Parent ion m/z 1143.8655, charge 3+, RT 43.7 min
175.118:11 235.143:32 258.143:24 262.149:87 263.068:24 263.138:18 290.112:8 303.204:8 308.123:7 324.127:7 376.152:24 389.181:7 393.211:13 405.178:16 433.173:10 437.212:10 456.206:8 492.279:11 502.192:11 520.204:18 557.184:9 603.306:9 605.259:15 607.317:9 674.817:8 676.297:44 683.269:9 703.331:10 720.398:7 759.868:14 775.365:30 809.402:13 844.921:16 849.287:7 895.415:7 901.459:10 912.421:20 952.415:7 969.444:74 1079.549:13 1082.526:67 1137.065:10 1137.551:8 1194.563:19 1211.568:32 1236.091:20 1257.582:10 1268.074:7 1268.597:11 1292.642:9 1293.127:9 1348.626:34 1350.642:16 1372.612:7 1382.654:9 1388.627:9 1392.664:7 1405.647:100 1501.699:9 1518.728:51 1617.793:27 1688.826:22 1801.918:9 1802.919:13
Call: VYSGLM[Oxidation]DIM[Oxidation]DDNELLAVIGHEIGHVANNDSR 0.99
Modifications: oxidation on M6 and oxidation on M9 | Calculated mass: 3428.5977 Da | Explained intensity: 82% | Backbone bonds with an ion: 20 of 30 | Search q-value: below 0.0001 | Precursor neutral mass: 3428.575 Da
Assigned peaks: 175.12 y1; 262.15 y2; 605.26 y5; 676.30 y6; 775.37 y7; 912.42 y8; 969.44 y9; 1082.53 y10; 1211.57 y11; 1348.63 y12; 674.82 y12++; 1405.65 y13; 703.33 y13++; 1518.73 y14; 759.87 y14++; 1617.79 y15; 809.40 y15++; 1688.83 y16; 844.92 y16++; 1801.92 y17; 901.46 y17++; 1079.55 y20++; 1137.07 y21++; 1194.56 y22++; 263.14 b2; 895.42 b8; 952.42 y9-NH3; 1388.63 y13-NH3; 1501.70 y14-NH3; 389.18 b4-H2O; 603.31 b6-CH4SO; 235.14 a2; 258.14 internal-SGL; 263.07 internal-M[Oxidation]D; 290.11 internal-YSG-H2O; 308.12 internal-YSG; 324.13 internal-GHE; 376.15 internal-LM[Oxidation]D; 405.18 internal-SGLM[Oxidation]; 433.17 internal-GLM[Oxidation]D; 437.21 internal-IGHE; 1802.92 y17 M+1

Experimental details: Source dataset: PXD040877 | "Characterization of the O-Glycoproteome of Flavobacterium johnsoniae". This sample is of Flavobacterium johnsoniae UW101 origin. The peptides result from digestion with trypsin. MS/MS acquired on Orbitrap Fusion Lumos.